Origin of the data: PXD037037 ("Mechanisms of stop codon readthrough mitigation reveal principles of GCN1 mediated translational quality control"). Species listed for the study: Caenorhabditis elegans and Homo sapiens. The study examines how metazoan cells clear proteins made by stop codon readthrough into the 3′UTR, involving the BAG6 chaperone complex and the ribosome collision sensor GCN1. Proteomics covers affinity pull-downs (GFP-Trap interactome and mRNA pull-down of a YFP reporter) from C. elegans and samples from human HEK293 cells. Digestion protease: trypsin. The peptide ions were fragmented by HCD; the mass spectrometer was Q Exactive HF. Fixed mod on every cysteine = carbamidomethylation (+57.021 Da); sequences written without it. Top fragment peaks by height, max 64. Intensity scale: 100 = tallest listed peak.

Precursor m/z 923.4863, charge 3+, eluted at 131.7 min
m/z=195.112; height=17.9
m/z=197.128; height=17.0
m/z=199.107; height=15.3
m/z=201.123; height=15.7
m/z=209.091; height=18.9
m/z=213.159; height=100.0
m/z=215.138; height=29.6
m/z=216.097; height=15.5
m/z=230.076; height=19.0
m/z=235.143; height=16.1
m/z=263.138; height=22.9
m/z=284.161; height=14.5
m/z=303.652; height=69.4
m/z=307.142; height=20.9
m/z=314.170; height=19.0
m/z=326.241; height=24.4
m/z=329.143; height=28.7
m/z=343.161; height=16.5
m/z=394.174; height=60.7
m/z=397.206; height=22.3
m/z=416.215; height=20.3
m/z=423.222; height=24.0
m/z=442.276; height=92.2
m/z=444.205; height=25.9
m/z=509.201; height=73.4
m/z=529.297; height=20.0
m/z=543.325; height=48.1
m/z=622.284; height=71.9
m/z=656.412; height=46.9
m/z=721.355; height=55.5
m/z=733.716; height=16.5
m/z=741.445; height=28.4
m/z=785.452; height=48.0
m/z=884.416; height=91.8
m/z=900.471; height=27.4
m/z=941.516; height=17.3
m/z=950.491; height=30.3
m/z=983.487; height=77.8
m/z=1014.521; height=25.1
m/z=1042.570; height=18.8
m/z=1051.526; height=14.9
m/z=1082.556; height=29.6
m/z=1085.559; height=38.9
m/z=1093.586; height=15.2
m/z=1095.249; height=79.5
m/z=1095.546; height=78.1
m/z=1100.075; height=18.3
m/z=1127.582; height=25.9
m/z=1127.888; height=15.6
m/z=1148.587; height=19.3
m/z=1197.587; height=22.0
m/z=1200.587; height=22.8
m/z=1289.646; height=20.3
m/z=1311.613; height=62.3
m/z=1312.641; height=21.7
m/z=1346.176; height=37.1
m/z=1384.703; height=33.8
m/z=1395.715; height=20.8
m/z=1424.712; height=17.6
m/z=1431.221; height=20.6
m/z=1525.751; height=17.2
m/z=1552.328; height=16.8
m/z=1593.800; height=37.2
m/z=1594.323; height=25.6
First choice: VILSTNIAETSITINDVVYVIDSCK with an M+1 precursor - very likely, 90%
Modifications: only the fixed ones
Cleavages seen: 18 of 24
Residues whose order the peaks leave open: V1-I2, S4-T5, N6-I7, A8-E9, S11-I12, C24-K25
Interpreted peaks: y2 at 307.142; y3 at 394.174; y4 at 509.201; y5 at 622.284; y6 at 721.355; y7 at 884.416; y8 at 983.487; y9 at 1082.556; y10 at 1197.587; y11 at 1311.613; y12 at 1424.712; y13 at 1525.751; y20++ at 1127.582; b2 at 213.159; b3 at 326.241; b7 at 741.445; b9 at 941.516; b10 at 1042.570; internal-IAE at 314.170; internal-NDV at 329.143; internal-IND at 343.161; internal-LSTN at 416.215; internal-TIND at 444.205